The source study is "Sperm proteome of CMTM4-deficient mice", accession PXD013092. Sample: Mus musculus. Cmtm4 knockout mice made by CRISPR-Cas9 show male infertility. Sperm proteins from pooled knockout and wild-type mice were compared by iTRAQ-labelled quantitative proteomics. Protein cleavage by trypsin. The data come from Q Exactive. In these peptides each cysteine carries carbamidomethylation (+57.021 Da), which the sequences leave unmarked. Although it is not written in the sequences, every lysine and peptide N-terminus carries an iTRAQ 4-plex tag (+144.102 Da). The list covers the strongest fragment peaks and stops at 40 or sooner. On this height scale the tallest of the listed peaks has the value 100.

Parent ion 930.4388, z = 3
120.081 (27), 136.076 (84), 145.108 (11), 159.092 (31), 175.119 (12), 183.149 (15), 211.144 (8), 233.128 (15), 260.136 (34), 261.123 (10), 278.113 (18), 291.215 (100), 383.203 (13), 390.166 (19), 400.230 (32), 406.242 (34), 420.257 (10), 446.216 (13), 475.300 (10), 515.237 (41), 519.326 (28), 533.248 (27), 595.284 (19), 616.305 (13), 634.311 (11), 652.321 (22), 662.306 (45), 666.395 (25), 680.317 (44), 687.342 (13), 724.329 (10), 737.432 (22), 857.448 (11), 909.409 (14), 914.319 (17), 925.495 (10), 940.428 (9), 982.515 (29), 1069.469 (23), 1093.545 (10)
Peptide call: DWSFPYEYNYGLQGGMAFLDK
Confidence: secure, 99%
Alternative assignments: none
Elemental formula: C126[13C]6H181N27[15N]2O36S; Monoisotopic mass: 2788.3087 Da; Explained intensity: 78%; Backbone bonds with an ion: 13 of 20; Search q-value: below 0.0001; Species: Mus musculus; Measured neutral mass: 2788.295 Da; Order not shown by the fragments: P5-Y6, Y8-Q13, G15-M16
Identified fragments: y1 291.215; y2 406.242; y3 519.326; y4 666.395; y5 737.432; y7 925.495; y8 982.515; b1 260.136; b2 446.216; b3 533.248; b4 680.317; b6 940.428; b7 1069.469; y9-NH3 1093.545; b3-H2O 515.237; b4-H2O 662.306; a4 652.321; int. PY-CO 233.128; int. PY 261.123; int. YN 278.113; int. PYE 390.166; imm F 120.081; imm Y 136.076; imm W 159.092; tag ion 145.108